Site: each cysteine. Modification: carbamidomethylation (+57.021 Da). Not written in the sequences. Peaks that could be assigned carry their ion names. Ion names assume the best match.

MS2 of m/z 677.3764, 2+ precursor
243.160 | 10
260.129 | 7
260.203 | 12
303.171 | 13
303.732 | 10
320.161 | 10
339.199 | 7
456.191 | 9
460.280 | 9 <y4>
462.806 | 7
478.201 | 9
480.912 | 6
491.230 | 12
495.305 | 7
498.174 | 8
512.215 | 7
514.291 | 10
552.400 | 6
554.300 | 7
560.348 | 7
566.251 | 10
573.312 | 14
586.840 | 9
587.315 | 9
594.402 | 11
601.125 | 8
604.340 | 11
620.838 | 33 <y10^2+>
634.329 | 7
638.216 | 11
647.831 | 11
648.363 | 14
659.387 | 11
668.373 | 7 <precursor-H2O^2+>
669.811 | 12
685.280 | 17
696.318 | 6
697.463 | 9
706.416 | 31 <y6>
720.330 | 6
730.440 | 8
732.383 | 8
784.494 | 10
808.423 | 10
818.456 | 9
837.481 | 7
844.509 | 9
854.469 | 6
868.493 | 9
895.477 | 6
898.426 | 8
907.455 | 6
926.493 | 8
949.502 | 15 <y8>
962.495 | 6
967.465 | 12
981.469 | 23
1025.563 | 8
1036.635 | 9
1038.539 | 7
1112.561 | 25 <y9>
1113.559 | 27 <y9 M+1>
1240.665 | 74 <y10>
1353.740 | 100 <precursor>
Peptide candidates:
1. IKYDQFVEAIK (99%)
Mods: none | Formula: C64H100N14O18 | Theoretical neutral mass: 1352.7340 Da | Precursor mass error: +3.1 ppm | Bond coverage: 5 of 10 | Protein: p25-alpha family protein, putative (PBANKA_1451200, A0A509B1E3) | Measured neutral mass: 1352.738 Da

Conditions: enzyme=trypsin. Instrument: timsTOF Pro.